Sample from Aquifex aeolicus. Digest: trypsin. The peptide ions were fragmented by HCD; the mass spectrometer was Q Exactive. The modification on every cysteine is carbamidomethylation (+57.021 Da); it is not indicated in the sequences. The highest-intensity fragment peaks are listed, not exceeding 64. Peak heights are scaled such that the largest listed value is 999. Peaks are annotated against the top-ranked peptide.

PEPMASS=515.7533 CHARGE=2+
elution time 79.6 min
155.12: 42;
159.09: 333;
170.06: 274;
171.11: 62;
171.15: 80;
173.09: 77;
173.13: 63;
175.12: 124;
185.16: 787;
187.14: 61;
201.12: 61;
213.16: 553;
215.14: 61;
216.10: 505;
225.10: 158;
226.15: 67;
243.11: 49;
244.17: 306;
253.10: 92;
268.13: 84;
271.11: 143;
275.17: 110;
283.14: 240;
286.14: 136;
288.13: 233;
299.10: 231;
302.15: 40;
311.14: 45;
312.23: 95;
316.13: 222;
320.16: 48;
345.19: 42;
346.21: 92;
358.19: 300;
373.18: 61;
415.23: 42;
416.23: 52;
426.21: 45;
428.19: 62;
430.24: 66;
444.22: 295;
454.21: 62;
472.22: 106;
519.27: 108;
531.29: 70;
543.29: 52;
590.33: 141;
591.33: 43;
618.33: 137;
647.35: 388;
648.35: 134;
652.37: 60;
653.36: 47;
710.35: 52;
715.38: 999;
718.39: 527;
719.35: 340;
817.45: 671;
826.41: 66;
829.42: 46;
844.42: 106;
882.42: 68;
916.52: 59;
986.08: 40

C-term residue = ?
Residue: lysine (K).

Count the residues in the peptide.
8 amino acid residues.

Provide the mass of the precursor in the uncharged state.
Neutral mass = 2 × (m/z − 1.00728) = 1029.492 Da.

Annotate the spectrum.
159.09: W immonium | 226.15: y2-H2O | 244.17: y2 | 268.13: PST-H2O internal | 286.14: PST internal | 288.13: a2 | 316.13: b2 | 358.19: y6 2+ | 430.24: y3 | 472.22: PSTW internal | 531.29: y4 | 618.33: y5 | 715.38: y6 | 826.41: y7-H2O | 844.42: y7

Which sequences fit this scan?
WEPSTWPK
How sure: firm
Probable co-eluting peptide: IVVAGPFAAGK, charge 2, m/z 515.31; its peaks: 213.16: b2 | 275.17: y3 | 312.23: b3 | 346.21: y4 | 590.33: y6 | 647.35: y7 | 718.39: y8 | 817.45: y9 | 916.52: y10